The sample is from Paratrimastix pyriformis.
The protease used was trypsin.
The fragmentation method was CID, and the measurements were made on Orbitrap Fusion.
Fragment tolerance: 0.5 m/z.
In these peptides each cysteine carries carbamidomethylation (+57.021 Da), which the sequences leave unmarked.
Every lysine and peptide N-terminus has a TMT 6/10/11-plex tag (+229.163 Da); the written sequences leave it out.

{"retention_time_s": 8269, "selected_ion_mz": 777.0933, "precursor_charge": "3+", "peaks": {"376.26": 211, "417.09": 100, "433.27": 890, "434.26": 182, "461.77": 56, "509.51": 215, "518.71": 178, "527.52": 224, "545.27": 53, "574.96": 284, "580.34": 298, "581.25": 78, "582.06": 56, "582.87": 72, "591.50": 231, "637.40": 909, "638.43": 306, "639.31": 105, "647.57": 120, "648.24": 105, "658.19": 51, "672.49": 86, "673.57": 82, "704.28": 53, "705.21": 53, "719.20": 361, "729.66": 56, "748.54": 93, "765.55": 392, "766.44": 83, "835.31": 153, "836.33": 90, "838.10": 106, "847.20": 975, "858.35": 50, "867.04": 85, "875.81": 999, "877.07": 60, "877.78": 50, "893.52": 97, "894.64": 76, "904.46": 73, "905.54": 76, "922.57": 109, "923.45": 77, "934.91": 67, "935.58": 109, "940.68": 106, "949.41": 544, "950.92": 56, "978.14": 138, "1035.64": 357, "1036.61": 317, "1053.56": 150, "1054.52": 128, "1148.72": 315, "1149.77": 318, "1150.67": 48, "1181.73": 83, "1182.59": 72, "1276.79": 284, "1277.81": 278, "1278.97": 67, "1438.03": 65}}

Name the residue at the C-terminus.
It is lysine (K).

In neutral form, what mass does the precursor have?
Multiplying (m/z − 1.00728) by 3 gives a neutral mass of 2328.258 Da.

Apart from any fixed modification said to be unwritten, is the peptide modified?
No modification to report.

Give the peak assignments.
376.26 is y1 | 433.27 is y2 | 434.26 is y2+i | 461.77 is b6^2 | 527.52 is y7^2 | 574.96 is b8^2 | 580.34 is y3 | 581.25 is y3+i | 591.50 is y8^2 | 637.40 is y4 | 638.43 is y4+i | 648.24 is y9^2 | 672.49 is b4 | 704.28 is y10^2 | 719.20 is b10^2 | 765.55 is y5 | 766.44 is y5+i | 838.10 is b12-H2O^2 | 847.20 is b12^2 | 875.81 is b13^2 | 893.52 is y6 | 904.46 is b6-H2O | 905.54 is b6-NH3 | 922.57 is b6 | 923.45 is b6+i | 949.41 is b14^2 | 1035.64 is b7 | 1053.56 is y7 | 1148.72 is b8 | 1181.73 is y8 | 1182.59 is y8+i | 1276.79 is b9 | 1277.81 is b9+i

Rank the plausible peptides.
LTLDYSLLQCQQGFGK 99%